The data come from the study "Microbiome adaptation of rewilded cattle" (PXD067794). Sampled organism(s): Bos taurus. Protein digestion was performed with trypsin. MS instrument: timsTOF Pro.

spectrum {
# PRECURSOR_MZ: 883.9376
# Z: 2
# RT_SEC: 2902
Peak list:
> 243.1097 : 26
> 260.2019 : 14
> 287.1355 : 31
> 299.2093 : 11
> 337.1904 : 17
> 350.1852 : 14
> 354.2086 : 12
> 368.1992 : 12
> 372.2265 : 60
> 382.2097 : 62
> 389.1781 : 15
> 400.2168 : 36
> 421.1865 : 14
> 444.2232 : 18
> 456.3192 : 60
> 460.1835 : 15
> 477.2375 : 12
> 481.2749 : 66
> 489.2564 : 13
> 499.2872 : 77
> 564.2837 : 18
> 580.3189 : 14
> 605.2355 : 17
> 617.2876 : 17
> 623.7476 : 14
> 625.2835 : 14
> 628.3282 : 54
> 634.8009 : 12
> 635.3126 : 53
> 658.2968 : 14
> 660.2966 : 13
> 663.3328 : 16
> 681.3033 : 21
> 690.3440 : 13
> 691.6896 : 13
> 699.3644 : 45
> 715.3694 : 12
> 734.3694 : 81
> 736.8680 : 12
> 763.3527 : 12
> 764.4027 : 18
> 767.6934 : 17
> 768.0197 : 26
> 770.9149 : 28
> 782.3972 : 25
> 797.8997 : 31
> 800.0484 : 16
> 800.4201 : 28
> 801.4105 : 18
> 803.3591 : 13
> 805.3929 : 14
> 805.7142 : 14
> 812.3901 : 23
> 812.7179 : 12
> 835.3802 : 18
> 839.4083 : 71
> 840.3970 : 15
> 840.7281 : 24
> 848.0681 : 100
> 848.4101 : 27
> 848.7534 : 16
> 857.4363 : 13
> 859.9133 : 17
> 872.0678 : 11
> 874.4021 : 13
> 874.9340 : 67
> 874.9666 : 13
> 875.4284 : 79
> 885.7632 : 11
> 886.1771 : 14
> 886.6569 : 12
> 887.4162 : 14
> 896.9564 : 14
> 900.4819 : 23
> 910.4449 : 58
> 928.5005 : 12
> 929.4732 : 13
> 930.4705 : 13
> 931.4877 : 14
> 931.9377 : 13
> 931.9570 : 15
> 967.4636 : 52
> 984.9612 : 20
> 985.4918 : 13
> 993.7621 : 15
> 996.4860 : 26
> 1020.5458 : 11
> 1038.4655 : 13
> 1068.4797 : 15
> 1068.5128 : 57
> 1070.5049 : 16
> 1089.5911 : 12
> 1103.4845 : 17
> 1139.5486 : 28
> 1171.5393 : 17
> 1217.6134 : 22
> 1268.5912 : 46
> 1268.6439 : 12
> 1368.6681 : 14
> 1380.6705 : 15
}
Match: TAGGLVEATGAGFANTW(+15.99)K
Confidence in the match: 0.70
Fragment ions:
- 564.2837: y(4)
- 635.3126: y(5)
- 782.3972: y(6)
- 839.4083: y(7)
- 910.4449: y(8)
- 967.4636: y(9)
- 1068.5128: y(10)
- 1139.5486: y(11)
- 1268.5912: y(12)
- 634.8009: y(12)^2
- 797.8997: y(16)^2
- 287.1355: b(4)
- 400.2168: b(5)
- 499.2872: b(6)
- 628.3282: b(7)
- 699.3644: b(8)
- 800.4201: b(9)
- 857.4363: b(10)
- 985.4918: b(12)
- 382.2097: b(5)-H2O
- 481.2749: b(6)-H2O
- 372.2265: a(5)
- 874.9340: parent-H2O^2
- 875.4284: parent-NH3^2